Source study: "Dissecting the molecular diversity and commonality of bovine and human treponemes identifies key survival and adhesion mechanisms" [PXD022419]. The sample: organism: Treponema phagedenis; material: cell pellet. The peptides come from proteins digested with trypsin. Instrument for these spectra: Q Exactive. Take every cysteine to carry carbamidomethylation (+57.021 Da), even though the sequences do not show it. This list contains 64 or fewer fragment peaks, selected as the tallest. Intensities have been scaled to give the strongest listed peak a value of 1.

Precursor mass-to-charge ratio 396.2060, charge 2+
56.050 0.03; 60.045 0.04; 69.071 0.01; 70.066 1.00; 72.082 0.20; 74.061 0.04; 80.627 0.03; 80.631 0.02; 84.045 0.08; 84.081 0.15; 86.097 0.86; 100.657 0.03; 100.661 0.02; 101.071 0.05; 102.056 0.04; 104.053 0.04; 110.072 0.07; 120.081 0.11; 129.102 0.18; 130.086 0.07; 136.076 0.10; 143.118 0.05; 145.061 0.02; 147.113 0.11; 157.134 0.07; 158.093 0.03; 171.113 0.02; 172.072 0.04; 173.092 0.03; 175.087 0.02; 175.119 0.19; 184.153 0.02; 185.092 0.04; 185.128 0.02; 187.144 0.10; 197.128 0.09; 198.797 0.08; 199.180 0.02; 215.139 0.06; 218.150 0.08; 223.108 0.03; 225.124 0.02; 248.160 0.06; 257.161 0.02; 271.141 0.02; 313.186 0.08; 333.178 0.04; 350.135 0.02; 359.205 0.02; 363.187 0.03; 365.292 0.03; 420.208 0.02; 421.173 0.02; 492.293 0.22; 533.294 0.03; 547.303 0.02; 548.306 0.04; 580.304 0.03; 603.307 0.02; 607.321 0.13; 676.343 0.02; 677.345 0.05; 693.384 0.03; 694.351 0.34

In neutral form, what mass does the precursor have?
Neutral mass = 2 × (m/z − 1.00728) = 790.397 Da.

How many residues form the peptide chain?
Length: 7 residues.

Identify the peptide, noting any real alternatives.
PSDFAVR (prob. 0.95)

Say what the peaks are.
175.119 -> y1+ | 492.293 -> y4+ | 607.321 -> y5+ | 694.351 -> y6+ | 185.092 -> b2+ | 158.093 -> y1-NH3+ | 257.161 -> y2-NH3+ | 676.343 -> y6-H2O+ | 143.118 -> internal AV-CO | 171.113 -> internal AV | 350.135 -> internal SDF | 421.173 -> internal SDFA | 60.045 -> immonium S | 70.066 -> immonium P | 72.082 -> immonium V | 120.081 -> immonium F